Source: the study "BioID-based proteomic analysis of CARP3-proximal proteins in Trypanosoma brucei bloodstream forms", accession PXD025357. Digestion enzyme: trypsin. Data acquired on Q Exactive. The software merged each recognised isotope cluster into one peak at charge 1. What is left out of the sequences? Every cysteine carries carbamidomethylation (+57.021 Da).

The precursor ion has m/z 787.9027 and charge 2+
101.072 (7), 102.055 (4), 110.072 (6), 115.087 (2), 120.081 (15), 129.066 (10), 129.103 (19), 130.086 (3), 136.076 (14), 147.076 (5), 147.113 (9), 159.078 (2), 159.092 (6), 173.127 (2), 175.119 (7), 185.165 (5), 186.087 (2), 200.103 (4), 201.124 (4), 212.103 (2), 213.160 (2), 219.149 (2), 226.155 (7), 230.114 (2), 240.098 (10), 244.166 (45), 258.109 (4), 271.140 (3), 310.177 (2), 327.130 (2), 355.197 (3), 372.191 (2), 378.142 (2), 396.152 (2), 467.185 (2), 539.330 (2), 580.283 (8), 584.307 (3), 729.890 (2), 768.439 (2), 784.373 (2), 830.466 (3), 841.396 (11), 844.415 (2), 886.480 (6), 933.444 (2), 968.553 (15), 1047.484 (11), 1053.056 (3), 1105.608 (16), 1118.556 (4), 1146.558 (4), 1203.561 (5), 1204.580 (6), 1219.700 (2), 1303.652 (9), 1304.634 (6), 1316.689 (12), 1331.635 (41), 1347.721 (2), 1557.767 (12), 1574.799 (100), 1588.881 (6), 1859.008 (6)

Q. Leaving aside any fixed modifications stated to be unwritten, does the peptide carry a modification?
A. Yes. Present: cyclisation to pyroglutamate on the N-terminus.

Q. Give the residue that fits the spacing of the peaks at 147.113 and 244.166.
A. The gap comes to 97.053. The residue that fits is proline (P), residue mass 97.053.

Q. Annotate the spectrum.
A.
- Q immonium, 101.072
- E immonium, 102.055
- F immonium, 120.081
- y1-18, 129.103
- y1-17, 130.086
- y1, 147.113
- y2-18, 226.155
- y2, 244.166
- NVG internal, 271.140
- y3-17, 355.197
- b3, 372.191
- b7, 933.444
- b8, 1047.484
- a9, 1118.556
- b9, 1146.558
- b10, 1203.561
- y11, 1316.689
- b11, 1331.635
- precursor, 1574.799

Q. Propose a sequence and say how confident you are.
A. (pyro)-QFLFREENVGQPK, probability 0.99